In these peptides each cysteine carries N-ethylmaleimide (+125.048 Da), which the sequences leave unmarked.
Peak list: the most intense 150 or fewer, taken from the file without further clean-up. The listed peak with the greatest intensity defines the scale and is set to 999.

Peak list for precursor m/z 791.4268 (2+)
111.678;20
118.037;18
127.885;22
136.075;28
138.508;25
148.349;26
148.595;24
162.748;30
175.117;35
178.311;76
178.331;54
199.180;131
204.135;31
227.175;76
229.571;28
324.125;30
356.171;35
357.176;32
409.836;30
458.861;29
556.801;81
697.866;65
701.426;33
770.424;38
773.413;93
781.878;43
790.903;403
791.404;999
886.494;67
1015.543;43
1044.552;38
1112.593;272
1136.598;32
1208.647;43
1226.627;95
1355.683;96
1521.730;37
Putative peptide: LIENPELEEQVLR
Conf.: near certain, 99%
PTMs: none
Elemental formula: C69H116N18O24
Calculated mass: 1580.8410 Da
Error: -1.2 ppm
Matched intensity: 31%
Bond coverage: 7 of 12
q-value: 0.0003
Peak identities: 175.117 -> y1; 199.180 -> a2; 227.175 -> b2; 357.176 -> internal IEN; 556.801 -> y9^2+; 773.413 -> y6; 886.494 -> y7; 1015.543 -> y8; 1112.593 -> y9; 1226.627 -> y10; 1355.683 -> y11

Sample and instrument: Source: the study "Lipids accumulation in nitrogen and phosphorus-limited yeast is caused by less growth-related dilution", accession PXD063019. Organisms in this study: Yarrowia lipolytica and Rhodotorula toruloides. Sample details: strain: IFO0880; material: cells; method: label-free data-dependent acquisition, Orbitrap Fusion Lumos. Proteolysis was carried out with trypsin. The peptide ions were fragmented by HCD.